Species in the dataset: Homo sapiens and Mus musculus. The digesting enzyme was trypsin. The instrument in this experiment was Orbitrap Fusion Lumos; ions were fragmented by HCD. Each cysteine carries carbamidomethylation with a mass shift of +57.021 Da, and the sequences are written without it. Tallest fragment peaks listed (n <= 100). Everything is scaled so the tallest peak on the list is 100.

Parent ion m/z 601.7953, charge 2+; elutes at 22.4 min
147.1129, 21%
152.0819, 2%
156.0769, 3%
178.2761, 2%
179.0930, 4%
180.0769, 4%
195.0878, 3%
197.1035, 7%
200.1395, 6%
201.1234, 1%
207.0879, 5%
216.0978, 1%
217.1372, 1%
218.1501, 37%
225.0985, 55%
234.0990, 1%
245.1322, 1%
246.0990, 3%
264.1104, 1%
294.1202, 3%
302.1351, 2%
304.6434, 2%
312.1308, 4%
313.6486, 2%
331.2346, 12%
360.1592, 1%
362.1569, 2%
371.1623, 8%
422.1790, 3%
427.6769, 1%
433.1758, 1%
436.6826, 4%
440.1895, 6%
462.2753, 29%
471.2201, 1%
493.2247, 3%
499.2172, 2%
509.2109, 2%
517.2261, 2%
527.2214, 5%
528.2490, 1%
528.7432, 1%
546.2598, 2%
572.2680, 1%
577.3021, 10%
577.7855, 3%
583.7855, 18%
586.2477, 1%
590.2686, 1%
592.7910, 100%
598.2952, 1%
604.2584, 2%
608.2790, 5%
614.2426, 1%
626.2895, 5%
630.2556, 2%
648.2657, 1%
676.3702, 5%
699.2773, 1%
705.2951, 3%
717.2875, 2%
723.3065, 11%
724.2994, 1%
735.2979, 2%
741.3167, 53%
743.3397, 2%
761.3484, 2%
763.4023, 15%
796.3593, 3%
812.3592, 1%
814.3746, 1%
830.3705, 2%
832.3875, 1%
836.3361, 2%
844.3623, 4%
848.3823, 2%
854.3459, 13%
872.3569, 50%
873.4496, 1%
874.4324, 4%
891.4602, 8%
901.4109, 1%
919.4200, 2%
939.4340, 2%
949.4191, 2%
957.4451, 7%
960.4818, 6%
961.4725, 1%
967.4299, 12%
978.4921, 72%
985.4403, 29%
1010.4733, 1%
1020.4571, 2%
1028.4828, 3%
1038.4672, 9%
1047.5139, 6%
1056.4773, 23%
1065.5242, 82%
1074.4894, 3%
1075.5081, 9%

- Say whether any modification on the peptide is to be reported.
  Nope.

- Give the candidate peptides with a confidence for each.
  1. HSSQSVDMLAK	0.99

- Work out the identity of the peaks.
  - y1, 147.1129
- a2, 197.1035
- y2-H2O, 200.1395
- y2-NH3, 201.1234
- b2-H2O, 207.0879
- int(SQ), 216.0978
- int(ML-CO), 217.1372
- y2, 218.1501
- b2, 225.0985
- int(ML), 245.1322
- b3-H2O, 294.1202
- int(SVD), 302.1351
- b6-H2O^2+, 304.6434
- b3, 312.1308
- b6^2+, 313.6486
- y3, 331.2346
- int(DML), 360.1592
- b7-H2O^2+, 362.1569
- b7^2+, 371.1623
- b4-H2O, 422.1790
- b8-H2O^2+, 427.6769
- int(SVDM), 433.1758
- b8^2+, 436.6826
- b4, 440.1895
- y4, 462.2753
- b9^2+, 493.2247
- b5-H2O, 509.2109
- b5, 527.2214
- b10^2+, 528.7432
- y5, 577.3021
- parent-H2O^2+, 592.7910
- a6, 598.2952
- b6-H2O, 608.2790
- b6, 626.2895
- y6, 676.3702
- b7-H2O, 723.3065
- b7, 741.3167
- y7, 763.4023
- a8, 844.3623
- b8-H2O, 854.3459
- b8, 872.3569
- y8-H2O, 873.4496
- y8-NH3, 874.4324
- y8, 891.4602
- a9, 957.4451
- y9-H2O, 960.4818
- y9-NH3, 961.4725
- b9-H2O, 967.4299
- y9, 978.4921
- b9, 985.4403
- a10, 1028.4828
- b10-H2O, 1038.4672
- y10-H2O, 1047.5139
- b10, 1056.4773
- y10, 1065.5242

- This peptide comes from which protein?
  Folliculin-interacting protein 1 (FNIP1, Q8TF40, Homo sapiens), residues 485 to 495.